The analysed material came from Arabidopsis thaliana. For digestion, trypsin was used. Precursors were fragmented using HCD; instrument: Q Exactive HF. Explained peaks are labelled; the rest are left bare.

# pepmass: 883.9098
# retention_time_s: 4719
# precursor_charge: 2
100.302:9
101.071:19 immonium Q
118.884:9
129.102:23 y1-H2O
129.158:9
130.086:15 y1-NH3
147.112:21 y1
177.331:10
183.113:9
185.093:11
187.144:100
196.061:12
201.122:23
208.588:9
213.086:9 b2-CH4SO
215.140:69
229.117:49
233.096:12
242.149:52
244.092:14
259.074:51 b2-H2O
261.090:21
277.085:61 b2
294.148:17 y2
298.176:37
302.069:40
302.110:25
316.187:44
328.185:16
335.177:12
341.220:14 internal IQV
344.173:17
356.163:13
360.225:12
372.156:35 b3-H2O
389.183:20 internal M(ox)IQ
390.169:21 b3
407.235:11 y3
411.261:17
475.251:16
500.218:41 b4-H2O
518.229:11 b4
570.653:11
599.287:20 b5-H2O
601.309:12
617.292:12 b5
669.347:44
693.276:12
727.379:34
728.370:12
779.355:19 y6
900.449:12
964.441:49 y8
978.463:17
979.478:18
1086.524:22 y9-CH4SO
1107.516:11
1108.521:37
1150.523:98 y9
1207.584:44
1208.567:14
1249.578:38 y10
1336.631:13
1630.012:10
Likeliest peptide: EM(ox)IQVWNANEELM(ox)K 99%
Modifications: oxidation on M2 and oxidation on M13
Formula: C75H119N19O26S2
Theoretical neutral mass: 1765.8015 Da
Precursor mass error: +2.0 ppm
Intensity explained: 39%
Bond coverage: 9 of 13
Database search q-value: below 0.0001
Neutral mass: 1765.805 Da
Residues whose order the peaks leave open: E1-M2, N7-A8, N9-E11